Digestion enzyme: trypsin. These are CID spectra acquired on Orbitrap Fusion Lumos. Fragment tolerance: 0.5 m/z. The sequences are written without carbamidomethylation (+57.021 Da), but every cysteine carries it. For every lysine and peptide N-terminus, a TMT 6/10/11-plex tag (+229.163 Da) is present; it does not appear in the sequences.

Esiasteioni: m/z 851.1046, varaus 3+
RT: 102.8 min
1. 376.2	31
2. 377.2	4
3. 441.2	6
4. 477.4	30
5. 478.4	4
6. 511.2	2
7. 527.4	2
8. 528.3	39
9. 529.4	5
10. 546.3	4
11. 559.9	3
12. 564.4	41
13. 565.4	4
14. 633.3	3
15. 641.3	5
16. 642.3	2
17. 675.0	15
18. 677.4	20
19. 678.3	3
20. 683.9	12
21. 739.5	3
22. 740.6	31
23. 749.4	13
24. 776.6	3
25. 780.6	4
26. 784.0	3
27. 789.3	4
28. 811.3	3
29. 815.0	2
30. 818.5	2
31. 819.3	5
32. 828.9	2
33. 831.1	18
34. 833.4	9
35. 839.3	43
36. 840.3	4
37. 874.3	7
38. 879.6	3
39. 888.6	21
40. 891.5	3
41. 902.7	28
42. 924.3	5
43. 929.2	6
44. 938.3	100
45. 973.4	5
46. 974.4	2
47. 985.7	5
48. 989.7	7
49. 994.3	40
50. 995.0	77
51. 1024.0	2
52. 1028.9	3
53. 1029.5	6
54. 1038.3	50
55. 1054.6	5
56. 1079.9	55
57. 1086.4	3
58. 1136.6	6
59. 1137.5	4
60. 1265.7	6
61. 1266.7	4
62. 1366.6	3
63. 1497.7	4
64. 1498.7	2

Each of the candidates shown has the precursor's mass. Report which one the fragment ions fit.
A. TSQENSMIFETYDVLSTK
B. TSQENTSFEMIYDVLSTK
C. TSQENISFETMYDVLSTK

The answer is C. Ion matches (b and y): 12 for A, 13 for B and 17 for C.

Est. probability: 99%
Peaks accounted for: b14^2 = 938.3, b17-18^2 = 1079.9, b16^2 = 1038.3, y3 = 564.4, b15^2 = 994.3, b3-18 or y7^2 = 528.3, y1 = 376.2, b11-18^2 = 740.6, y2 = 477.4, b13^2 = 888.6, y4 = 677.4, b12^2 = 831.1, b10-18^2 = 675.0, b11^2 = 749.4, b10^2 = 683.9, b8 = 1136.6, b9 = 1265.7, y7 = 1054.6, y1 iso1 = 377.2, b11 = 1497.7, y3 iso1 = 565.4, b9 iso1 = 1266.7, b8 iso1 = 1137.5, b5 = 789.3, y2 iso1 = 478.4, y6 = 891.5, y4 iso1 = 678.3, b9^2 = 633.3, b10 = 1366.6, y5 = 776.6, b11 iso1 = 1498.7